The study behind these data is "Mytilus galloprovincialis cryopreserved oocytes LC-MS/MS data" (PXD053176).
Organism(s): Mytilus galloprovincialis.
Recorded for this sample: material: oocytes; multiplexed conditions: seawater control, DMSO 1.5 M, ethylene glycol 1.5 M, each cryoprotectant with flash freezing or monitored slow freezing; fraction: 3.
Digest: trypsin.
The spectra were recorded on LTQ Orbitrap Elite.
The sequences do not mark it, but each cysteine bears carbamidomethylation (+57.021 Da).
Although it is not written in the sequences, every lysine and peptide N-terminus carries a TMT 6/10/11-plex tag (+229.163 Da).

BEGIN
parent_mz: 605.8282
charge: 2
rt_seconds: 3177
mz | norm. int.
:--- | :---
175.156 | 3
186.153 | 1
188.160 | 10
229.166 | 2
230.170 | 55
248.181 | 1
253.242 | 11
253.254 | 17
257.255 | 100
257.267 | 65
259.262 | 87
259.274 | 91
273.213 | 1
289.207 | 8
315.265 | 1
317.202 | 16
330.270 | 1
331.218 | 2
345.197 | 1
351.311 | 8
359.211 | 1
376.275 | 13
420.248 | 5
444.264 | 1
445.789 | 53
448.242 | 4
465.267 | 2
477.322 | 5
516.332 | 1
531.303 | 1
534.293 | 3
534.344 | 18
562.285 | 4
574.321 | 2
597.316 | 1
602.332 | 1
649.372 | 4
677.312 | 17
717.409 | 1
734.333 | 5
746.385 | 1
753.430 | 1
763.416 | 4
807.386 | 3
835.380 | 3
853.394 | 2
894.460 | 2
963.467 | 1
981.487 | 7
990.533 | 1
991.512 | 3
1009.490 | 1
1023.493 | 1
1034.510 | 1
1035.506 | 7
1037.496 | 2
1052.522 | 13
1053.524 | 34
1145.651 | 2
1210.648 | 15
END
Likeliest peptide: SMNDGTK
Chance of being right: 99%
Other contenders: none
Theoretical neutral mass: 1209.6429 Da | Precursor error: -0.9 ppm | Cleavages seen: 6 of 6 | Observed mass: 1209.642 Da | Order not shown by the fragments: none
What each peak is: intact tag at 230.170, a1 at 289.207, b1 at 317.202, y1 at 376.275, a2 at 420.248, b2 at 448.242, y2 at 477.322, y3-H2O at 516.332, a3 at 534.293, y3 at 534.344, b3 at 562.285, prec-NH3^2 at 597.316, y4 at 649.372, b4 at 677.312, b5 at 734.333, y5-NH3 at 746.385, y5 at 763.416, a6 at 807.386, b6 at 835.380, y6 at 894.460, prec at 1210.648